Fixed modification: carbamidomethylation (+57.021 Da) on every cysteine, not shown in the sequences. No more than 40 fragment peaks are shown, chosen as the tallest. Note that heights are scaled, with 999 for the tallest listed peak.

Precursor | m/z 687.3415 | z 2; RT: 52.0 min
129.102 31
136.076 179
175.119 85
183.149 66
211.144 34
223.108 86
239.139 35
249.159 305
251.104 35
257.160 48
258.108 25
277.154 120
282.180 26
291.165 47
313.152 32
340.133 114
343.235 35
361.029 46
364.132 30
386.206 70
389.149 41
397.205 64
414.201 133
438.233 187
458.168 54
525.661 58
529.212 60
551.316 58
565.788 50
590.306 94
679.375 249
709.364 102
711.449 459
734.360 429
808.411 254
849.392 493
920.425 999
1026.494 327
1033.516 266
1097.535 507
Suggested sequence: YLASMEGAIFSGK [99%]
Modifications: none; Formula: C62H96N14O19S; Calculated monoisotopic mass: 1372.6697 Da; Precursor mass error: -0.9 ppm; Backbone bonds with an ion: 7 of 12; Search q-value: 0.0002; Protein: Phytoene dehydrogenase (PDS, Q6J213); Residues: 504-516; Organism: Chlamydomonas reinhardtii
Peaks accounted for: 291.17 is y3 | 438.23 is y4 | 551.32 is y5 | 679.38 is y7 | 808.41 is y8 | 1026.49 is y10 | 1097.54 is y11 | 277.15 is b2 | 129.10 is y1-H2O | 249.16 is a2 | 258.11 is internal-EGA | 389.15 is internal-MEGA | 136.08 is imm. Y

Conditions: The sample is from Chlamydomonas reinhardtii. Sample details: material: cells, membrane-enriched pellet; treatment: UV-B; time: 16 h; medium: High Salt Medium. The proteins had been digested by trypsin. What were the spectra measured on? Q Exactive HF.